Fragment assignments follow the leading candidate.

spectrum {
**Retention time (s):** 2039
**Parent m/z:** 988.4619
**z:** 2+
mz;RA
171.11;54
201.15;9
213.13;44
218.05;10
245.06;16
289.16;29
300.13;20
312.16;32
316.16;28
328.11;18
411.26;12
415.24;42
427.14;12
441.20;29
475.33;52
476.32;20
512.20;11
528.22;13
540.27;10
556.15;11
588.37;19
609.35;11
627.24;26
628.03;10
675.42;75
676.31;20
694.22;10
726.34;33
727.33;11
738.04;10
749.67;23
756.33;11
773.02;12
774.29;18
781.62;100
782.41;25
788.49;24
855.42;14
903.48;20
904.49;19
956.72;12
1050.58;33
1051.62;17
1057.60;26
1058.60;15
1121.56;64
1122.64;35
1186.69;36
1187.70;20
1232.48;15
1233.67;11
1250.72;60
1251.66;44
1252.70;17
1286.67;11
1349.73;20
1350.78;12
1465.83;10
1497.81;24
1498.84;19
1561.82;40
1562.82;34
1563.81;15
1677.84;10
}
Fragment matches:
y2 +AK	218.05
y3 +A	289.16
y5 +GE	475.33
y6 +I	588.37
y7 +S	675.42
y8 +I	788.49
y9 +D	903.48
y10 +M(+15.99)	1050.58
y11 +A	1121.56
y12 +E	1250.72
y13 +V	1349.73
y15 +PD	1561.82
y15^2	781.62
b2 +VA	171.11
b3 +E	300.13
b4 +D	415.24
b5 +P	512.20
b6 +D	627.24
b7 +V	726.34
b8 +E	855.42
y2-17	201.15
b6-18	609.35
y5 isotope	476.32
y7 isotope	676.31
b7 isotope	727.33
y10 isotope	1051.62
y11 isotope	1122.64
y12 isotope	1251.66
y13 isotope	1350.78
y15 isotope	1562.82
Proposed peptide: VAEDPDVEAM(+15.99)DISIGEAAK
Chance of being right: 99%
Modifications: oxidation on M10
Calculated monoisotopic mass: 1974.9092 Da
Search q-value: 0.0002
From protein: Transcription termination/antitermination protein NusA (nusA, B8I6E4)
Location: 64-82
Organism: Ruminiclostridium cellulolyticum
Observed mass: 1974.909 Da

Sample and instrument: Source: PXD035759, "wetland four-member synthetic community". The sample: organism: Ruminiclostridium cellulolyticum + Desulfovibrio vulgaris + Methanospirillum hungatei + Methanosaeta concilii; strain: H10 + Hildenborough + JF-1 + GP6; material: cells (quad-culture cell pellet); medium: modified VM medium with 10 g/L cellulose. The proteins were cleaved with trypsin. Mass spectrometer LTQ Orbitrap Elite, fragmentation HCD. Fragment masses are of low resolution, good to about 0.5 m/z.